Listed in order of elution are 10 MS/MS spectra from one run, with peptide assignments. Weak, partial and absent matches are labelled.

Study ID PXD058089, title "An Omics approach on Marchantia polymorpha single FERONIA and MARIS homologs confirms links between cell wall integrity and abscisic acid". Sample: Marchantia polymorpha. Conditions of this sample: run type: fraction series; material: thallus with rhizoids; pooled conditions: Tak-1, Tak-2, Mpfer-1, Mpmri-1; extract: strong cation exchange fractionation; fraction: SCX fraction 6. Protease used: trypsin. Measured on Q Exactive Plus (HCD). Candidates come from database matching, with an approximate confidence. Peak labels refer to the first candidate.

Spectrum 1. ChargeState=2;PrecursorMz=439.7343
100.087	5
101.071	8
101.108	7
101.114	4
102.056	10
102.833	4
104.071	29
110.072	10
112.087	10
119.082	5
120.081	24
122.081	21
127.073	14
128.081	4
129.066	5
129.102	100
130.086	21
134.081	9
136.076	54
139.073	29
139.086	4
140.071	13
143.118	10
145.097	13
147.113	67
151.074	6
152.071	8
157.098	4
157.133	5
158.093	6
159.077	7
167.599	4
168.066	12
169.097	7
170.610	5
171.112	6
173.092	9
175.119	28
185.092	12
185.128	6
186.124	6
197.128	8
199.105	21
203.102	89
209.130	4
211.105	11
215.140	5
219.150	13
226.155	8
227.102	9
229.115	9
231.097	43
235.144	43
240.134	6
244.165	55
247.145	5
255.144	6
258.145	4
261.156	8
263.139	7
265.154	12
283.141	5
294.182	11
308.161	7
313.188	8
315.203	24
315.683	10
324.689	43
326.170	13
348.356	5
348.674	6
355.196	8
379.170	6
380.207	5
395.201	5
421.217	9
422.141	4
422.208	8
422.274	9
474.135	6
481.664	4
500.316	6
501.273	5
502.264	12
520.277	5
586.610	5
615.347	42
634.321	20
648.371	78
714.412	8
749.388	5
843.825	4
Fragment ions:
147.113	y1
294.182	y2
422.274	y3
648.371	y5
324.689	y5++
231.097	b2
129.102	y1-H2O
130.086	y1-NH3
315.683	y5-H2O++
380.207	y6-H2O++
203.102	a2
355.196	internal PEK
502.264	internal PEKF
101.108	immonium K
102.056	immonium E
120.081	immonium F
Likeliest peptide: TEPEKFK
P(correct): 0.30

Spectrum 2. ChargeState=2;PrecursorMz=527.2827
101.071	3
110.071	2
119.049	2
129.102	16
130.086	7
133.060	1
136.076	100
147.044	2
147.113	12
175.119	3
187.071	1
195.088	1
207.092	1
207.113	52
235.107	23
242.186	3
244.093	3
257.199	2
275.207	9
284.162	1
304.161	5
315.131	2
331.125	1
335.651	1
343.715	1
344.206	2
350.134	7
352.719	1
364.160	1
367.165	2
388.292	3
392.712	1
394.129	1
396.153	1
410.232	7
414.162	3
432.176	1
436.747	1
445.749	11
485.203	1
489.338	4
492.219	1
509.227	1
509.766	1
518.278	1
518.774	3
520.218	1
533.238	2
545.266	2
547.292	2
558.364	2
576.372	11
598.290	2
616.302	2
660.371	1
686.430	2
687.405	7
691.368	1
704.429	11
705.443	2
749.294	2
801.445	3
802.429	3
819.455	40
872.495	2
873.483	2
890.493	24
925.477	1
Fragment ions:
147.113	y1
275.207	y2
819.455	y7
410.232	y7++
890.493	y8
445.749	y8++
235.107	b2
129.102	y1-H2O
130.086	y1-NH3
257.199	y2-H2O
801.445	y7-H2O
802.429	y7-NH3
436.747	y8-H2O++
207.113	a2
518.278	parent-H2O++
136.076	immonium Y
Likeliest peptide: YASKEEAKK
P(correct): 0.50

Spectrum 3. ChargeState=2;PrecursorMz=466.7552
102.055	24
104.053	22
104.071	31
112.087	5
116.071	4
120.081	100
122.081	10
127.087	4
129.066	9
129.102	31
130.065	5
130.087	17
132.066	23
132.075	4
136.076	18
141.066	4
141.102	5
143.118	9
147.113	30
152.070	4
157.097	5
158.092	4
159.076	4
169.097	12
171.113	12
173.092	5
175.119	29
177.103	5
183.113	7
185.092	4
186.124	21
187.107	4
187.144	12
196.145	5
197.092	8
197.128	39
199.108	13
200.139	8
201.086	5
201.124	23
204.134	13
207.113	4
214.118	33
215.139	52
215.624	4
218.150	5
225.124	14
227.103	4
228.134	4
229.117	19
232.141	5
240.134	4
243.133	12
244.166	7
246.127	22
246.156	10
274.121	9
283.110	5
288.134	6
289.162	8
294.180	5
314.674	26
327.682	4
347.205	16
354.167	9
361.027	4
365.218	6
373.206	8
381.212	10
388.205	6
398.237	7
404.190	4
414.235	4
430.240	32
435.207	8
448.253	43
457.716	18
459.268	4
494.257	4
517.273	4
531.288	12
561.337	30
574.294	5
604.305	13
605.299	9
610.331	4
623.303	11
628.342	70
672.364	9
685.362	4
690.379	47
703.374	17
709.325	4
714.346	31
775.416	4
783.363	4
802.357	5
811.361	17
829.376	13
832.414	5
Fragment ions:
175.119	y1
246.156	y2
347.205	y3
448.253	y4
561.337	y5
690.379	y6
243.133	b2
158.092	y1-NH3
430.240	y4-H2O
215.624	y4-H2O++
672.364	y6-H2O
225.124	b2-H2O
354.167	b3-H2O
102.055	a1
215.139	a2
112.087	immonium R-NH3
Likeliest peptide: EIELTTAR
P(correct): 0.98
Mods: none; Chemical formula: C39H69N11O15; Share of listed intensity explained: 25%; Order not shown by the fragments: E1-I2

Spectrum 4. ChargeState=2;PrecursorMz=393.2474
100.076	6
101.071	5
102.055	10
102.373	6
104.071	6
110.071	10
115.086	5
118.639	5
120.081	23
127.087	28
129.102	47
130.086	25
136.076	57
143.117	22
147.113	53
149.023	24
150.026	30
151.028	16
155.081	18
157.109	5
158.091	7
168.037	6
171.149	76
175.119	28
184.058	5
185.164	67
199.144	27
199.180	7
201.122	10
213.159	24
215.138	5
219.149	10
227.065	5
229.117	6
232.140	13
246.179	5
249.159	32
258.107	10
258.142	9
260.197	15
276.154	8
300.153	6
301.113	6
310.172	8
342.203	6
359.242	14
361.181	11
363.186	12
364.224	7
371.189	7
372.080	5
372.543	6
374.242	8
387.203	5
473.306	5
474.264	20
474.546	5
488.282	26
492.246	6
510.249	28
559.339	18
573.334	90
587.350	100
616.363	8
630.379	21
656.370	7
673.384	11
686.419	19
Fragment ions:
175.119	y1
232.140	y2
361.181	y3
474.264	y4
573.334	y5
686.419	y6
213.159	b2
157.109	y1-H2O
158.091	y1-NH3
185.164	a2
300.153	internal LEG
342.203	internal VLE
102.055	immonium E
Likeliest peptide: VIVLEGR
P(correct): 0.95
Mods: none; Chemical formula: C35H64N10O10; Share of listed intensity explained: 25%; Order not shown by the fragments: none

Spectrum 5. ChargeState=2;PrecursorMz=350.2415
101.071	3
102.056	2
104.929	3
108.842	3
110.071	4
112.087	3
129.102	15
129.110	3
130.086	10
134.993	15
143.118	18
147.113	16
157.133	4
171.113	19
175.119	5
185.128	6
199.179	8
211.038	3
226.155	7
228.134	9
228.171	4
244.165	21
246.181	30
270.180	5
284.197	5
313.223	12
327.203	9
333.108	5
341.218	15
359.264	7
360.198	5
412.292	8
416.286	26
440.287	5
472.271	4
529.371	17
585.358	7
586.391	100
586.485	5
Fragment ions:
147.113	y1
246.181	y2
359.264	y3
416.286	y4
529.371	y5
586.391	y6
171.113	b2
284.197	b3
341.218	b4
129.102	y1-H2O
130.086	y1-NH3
228.171	y2-H2O
143.118	a2
313.223	a4
228.134	internal GIG
270.180	internal GIV
Likeliest peptide: IGIGIVK
P(correct): 0.95
Mods: none; Chemical formula: C33H62N8O8; Share of listed intensity explained: 69%; Order not shown by the fragments: none

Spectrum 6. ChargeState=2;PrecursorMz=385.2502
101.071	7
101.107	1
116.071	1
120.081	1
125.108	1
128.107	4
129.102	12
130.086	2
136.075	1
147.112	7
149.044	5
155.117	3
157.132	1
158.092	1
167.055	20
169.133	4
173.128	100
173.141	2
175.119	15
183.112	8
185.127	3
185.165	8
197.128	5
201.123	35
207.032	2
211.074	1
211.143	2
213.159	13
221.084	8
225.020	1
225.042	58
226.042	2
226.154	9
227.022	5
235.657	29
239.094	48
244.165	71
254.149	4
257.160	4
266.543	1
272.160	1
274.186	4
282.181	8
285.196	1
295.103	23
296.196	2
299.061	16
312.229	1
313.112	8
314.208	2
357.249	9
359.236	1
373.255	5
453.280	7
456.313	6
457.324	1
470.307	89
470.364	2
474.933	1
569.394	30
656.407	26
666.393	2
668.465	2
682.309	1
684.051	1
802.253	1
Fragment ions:
175.119	y1
274.186	y2
373.255	y3
470.307	y4
235.657	y4++
656.407	y6
201.123	b2
158.092	y1-NH3
257.160	y2-NH3
453.280	y4-NH3
183.112	b2-H2O
282.181	b3-H2O
173.128	a2
169.133	internal VP-CO
197.128	internal VP
296.196	internal VPV
Likeliest peptide: LSVPVVR
P(correct): 0.95
Mods: none; Chemical formula: C35H64N10O9; Share of listed intensity explained: 45%; Order not shown by the fragments: none

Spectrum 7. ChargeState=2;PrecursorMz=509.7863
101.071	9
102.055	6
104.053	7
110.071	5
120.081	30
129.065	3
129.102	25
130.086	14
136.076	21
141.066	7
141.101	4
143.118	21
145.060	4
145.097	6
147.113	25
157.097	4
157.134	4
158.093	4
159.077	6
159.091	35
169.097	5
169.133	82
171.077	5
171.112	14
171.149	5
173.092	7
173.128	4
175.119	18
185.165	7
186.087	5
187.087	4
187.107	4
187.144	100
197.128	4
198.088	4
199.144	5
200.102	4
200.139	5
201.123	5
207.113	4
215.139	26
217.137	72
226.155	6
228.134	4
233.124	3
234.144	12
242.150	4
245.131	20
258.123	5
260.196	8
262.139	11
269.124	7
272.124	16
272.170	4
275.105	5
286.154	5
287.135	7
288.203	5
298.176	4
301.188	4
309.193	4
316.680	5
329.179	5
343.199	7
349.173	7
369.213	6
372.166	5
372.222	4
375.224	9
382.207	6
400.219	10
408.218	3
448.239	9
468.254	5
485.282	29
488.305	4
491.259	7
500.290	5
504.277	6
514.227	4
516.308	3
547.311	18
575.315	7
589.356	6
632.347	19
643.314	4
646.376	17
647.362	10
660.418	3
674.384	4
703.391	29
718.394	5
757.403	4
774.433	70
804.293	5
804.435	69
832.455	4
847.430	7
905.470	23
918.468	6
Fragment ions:
147.113	y1
262.139	y2
375.224	y3
488.305	y4
589.356	y5
703.391	y6
774.433	y7
905.470	y8
245.131	b2
129.102	y1-H2O
130.086	y1-NH3
343.199	y6-H2O++
757.403	y7-NH3
514.227	b5-NH3
217.137	a2
269.124	internal ANT-H2O
287.135	internal ANT
329.179	internal NTL
400.219	internal ANTL
104.053	immonium M
Likeliest peptide: LMANTLIDK
P(correct): 0.98
Mods: none; Chemical formula: C44H79N11O14S; Share of listed intensity explained: 30%; Order not shown by the fragments: none
Probable co-eluting peptide: GGAWVVVDSK [z=2] - b3 186.087, y2 234.144, y3 349.173, b4 372.166, y4 448.239, y5 547.311, y6 646.376, y7 832.455

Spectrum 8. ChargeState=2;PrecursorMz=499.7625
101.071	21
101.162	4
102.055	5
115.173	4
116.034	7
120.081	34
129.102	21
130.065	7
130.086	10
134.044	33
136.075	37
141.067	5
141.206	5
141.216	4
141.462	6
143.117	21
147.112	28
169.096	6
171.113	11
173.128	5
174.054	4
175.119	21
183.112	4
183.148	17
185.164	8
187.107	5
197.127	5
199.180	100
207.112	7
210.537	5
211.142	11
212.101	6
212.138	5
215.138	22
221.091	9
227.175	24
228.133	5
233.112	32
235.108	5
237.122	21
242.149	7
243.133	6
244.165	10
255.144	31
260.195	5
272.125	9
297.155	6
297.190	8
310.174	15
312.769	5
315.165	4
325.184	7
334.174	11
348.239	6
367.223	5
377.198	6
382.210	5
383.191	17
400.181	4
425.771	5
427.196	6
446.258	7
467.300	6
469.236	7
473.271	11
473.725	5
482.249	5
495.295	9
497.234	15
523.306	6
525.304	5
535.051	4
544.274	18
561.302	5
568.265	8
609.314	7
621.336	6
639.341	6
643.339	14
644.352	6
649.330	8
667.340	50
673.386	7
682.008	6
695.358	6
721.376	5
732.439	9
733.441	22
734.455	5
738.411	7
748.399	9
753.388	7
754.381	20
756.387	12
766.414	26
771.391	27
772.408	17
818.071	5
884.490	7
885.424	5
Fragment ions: no assignments
Likeliest peptide: unassigned

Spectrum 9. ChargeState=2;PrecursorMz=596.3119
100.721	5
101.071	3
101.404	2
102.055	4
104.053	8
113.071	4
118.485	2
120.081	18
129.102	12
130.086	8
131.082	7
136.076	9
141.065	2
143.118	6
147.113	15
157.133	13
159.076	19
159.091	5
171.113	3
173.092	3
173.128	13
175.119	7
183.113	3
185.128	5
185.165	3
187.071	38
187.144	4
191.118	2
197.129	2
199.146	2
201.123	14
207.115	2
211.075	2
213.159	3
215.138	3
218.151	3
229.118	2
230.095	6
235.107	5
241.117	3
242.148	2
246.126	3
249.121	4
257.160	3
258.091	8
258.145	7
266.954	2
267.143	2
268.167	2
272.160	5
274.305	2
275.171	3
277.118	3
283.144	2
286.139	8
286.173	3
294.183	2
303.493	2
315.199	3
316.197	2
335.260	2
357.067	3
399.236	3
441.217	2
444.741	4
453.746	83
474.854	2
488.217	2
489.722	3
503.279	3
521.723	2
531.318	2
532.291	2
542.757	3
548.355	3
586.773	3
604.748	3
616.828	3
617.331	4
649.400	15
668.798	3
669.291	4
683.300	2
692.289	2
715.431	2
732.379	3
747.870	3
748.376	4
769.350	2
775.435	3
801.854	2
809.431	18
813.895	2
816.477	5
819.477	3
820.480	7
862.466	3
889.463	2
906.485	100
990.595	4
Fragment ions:
175.119	y1
548.355	y4
649.400	y5
809.431	y6
906.485	y7
453.746	y7++
503.279	y8++
187.071	b2
286.139	b3
316.197	y5-H2O++
889.463	y7-NH3
444.741	y7-H2O++
159.076	a2
258.145	a3
143.118	internal AV-CO
171.113	internal AV
197.129	internal VP
230.095	internal PC(+57.02)-CO
249.121	internal TF
258.091	internal PC(+57.02)
268.167	internal AVP
120.081	immonium F
Likeliest peptide: DAVPC(+57.02)TFLLR
P(correct): 0.85
Mods: carbamidomethylation on C5; Chemical formula: C53H86N14O15S; Share of listed intensity explained: 55%; Order not shown by the fragments: D1-A2, F7-L9

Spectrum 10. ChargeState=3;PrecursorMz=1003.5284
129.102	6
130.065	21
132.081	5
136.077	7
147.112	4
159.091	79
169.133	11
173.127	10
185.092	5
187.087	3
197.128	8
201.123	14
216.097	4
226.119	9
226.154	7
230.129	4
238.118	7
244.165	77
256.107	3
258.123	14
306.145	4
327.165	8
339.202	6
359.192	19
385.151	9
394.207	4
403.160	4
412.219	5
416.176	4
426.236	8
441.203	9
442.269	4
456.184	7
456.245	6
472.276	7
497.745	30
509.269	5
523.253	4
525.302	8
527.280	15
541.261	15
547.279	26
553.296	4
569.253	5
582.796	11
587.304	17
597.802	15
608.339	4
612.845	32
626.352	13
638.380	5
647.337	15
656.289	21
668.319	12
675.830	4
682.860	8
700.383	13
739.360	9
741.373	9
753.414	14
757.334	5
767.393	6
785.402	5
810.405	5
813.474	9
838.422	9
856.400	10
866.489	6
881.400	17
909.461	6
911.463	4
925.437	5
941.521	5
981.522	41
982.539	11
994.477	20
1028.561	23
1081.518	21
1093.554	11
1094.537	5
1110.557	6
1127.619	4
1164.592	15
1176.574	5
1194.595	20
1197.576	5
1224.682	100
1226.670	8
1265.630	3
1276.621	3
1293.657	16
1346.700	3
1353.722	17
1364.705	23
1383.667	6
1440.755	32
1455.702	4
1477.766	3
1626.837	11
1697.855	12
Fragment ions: no assignments
Likeliest peptide: none found